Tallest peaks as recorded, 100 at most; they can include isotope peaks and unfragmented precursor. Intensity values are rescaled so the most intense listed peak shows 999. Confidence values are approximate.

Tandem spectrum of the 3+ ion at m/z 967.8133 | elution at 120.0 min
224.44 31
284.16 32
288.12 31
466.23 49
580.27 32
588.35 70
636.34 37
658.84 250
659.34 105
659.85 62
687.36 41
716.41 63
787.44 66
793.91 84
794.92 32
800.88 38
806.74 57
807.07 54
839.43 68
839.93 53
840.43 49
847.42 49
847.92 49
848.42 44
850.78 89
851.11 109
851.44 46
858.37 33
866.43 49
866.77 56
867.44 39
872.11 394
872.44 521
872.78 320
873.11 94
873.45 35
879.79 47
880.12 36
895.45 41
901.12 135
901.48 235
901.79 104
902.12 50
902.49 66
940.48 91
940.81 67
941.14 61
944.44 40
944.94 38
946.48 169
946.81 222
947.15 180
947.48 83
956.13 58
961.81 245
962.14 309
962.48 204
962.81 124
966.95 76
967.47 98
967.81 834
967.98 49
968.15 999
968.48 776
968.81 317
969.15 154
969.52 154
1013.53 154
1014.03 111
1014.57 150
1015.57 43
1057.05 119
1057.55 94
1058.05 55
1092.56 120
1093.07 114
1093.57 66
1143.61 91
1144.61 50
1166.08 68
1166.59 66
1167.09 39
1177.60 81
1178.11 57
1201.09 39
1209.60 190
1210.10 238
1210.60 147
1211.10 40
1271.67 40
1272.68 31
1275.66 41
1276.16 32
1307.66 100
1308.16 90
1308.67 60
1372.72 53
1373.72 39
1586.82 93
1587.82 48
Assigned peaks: {"588.35": "y5", "716.41": "y6 +Q", "787.44": "y7 +A", "901.48": "y8 +N", "1014.57": "y9 +I", "1143.61": "y10 +E", "1271.67": "y11 +Q", "636.34": "y11^2", "1372.72": "y12 +T", "1013.53": "y18^2", "1057.05": "y19^2 +S", "1092.56": "y20^2 +A", "1166.08": "y21^2 +M[Oxidation]", "1209.60": "y22^2 +S", "1307.66": "y24^2 +PV", "872.11": "y24^3", "901.12": "y25^3 +S", "288.12": "b3 +EAS", "944.44": "b18^2", "1177.60": "y22-CH4SO^2", "1201.09": "y22-NH3^2", "1275.66": "y24-CH4SO^2", "466.23": "b5-H2O", "858.37": "b9-H2O", "946.48": "precursor-CH4SO^3", "961.81": "precursor-H2O^3", "967.81": "precursor^3", "284.16": "int(SPV)", "872.44": "y24^3 M+1", "872.78": "y24^3 M+2", "873.11": "y24^3 M+3", "902.49": "y8 M+1", "944.94": "b18^2 M+1", "946.81": "precursor-CH4SO^3 M+1", "947.15": "precursor-CH4SO^3 M+2", "947.48": "precursor-CH4SO^3 M+3", "962.14": "precursor-H2O^3 M+1", "962.48": "precursor-H2O^3 M+2", "962.81": "precursor-H2O^3 M+3", "968.15": "precursor^3 M+1", "968.48": "precursor^3 M+2", "968.81": "precursor^3 M+3", "1014.03": "y18^2 M+1", "1015.57": "y9 M+1", "1057.55": "y19^2 M+1", "1058.05": "y19^2 M+2", "1093.07": "y20^2 M+1", "1093.57": "y20^2 M+2", "1144.61": "y10 M+1", "1166.59": "y21^2 M+1", "1167.09": "y21^2 M+2", "1178.11": "y22-CH4SO^2 M+1", "1210.10": "y22^2 M+1", "1210.60": "y22^2 M+2", "1211.10": "y22^2 M+3", "1272.68": "y11 M+1", "1276.16": "y24-CH4SO^2 M+1", "1308.16": "y24^2 M+1", "1308.67": "y24^2 M+2", "1373.72": "y12 M+1"}
Interpretation: EASPVSM[Oxidation]ASPAKDELTQEINAQGEKVR (0.99)
Modifications: oxidation on M7
Molecular formula: C120H201N35O46S
Theoretical neutral mass: 2900.4186 Da
Share of listed intensity explained: 77%
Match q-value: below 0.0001
Precursor neutral mass: 2900.418 Da
Order taken from the database: E1-A2, P4-V5, P10-L15, G23-R27

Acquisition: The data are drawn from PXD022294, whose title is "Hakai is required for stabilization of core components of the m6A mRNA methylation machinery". Biological source: Drosophila melanogaster. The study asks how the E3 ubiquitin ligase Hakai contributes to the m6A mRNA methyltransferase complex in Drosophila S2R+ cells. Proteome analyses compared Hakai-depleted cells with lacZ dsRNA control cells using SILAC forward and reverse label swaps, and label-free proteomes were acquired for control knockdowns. The sample: strain: S2R+; material: cells; genotype: control knockdown (lacZ dsRNA). Peptides were generated by digestion with trypsin. Setup: Q Exactive Plus, HCD.